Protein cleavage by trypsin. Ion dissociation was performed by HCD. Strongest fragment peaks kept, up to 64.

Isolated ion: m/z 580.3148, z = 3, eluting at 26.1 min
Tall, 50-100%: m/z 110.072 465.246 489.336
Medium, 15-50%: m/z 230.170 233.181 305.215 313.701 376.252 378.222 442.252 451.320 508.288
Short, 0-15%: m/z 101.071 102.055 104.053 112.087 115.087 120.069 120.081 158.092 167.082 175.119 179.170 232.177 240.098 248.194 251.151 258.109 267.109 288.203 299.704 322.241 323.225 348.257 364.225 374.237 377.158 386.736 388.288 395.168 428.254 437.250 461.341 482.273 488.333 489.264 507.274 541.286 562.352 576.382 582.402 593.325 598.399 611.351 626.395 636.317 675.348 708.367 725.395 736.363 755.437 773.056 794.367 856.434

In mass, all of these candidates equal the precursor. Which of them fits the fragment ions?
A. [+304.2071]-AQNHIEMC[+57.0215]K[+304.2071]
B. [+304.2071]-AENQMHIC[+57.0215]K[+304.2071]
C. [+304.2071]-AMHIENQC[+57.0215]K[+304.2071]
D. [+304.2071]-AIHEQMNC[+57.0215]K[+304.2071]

[+304.2071]-AIHEQMNC[+57.0215]K[+304.2071], labeled D.

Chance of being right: 0.99
Assignments:
110.072 immonium H
489.336 b2
376.252 b1
313.701 b3²⁺
305.215 cleaved tag
451.320 y1
378.222 b4²⁺
442.252 b5²⁺
626.395 b3
725.395 y3
611.351 y2
102.055 immonium E
101.071 immonium Q
461.341 a2
755.437 b4
348.257 a1
267.109 int. HE
598.399 a3
856.434 y4
240.098 int. EQ-H2O
708.367 y3-NH3
395.168 int. HEQ
377.158 int. HEQ-H2O
258.109 int. EQ
104.053 immonium M
251.151 int. IH